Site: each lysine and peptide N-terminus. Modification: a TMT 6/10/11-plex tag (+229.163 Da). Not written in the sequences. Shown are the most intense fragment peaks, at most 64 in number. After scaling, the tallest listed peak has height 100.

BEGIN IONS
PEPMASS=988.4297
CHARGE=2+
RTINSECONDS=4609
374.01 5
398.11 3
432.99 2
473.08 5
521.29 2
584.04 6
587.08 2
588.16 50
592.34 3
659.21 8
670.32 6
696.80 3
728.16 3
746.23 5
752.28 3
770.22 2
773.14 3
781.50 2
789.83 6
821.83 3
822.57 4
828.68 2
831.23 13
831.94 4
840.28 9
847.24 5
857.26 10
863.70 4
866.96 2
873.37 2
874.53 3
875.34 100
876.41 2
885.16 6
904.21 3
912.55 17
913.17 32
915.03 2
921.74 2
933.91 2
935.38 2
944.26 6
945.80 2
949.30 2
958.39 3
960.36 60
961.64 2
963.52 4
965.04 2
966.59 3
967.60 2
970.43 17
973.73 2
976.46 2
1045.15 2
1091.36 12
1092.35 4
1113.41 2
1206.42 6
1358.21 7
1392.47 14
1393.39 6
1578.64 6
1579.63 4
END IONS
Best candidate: QYANDNGVDGEWTYD (confidence 90%)
Elemental formula: C83[13C]4H119N20[15N]O32 | Calculated mass: 1974.8435 Da | Intensity explained: 14% | Neutral mass: 1974.845 Da
Assignments:
398.11 y3+
584.04 y4+
770.22 y6+
885.16 y7+
592.34 b3+
935.38 b6+
1091.36 b8+
1206.42 b9+
1392.47 b11+
1578.64 b12+
1092.35 b8+ 13C
1393.39 b11+ 13C
1579.63 b12+ 13C

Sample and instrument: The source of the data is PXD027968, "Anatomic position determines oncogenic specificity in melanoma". Species of origin: Homo sapiens. The peptides come from proteins digested with trypsin. Fragmentation: CID; instrument: Orbitrap Fusion Lumos. Fragment masses are of low resolution, good to about 0.5 m/z.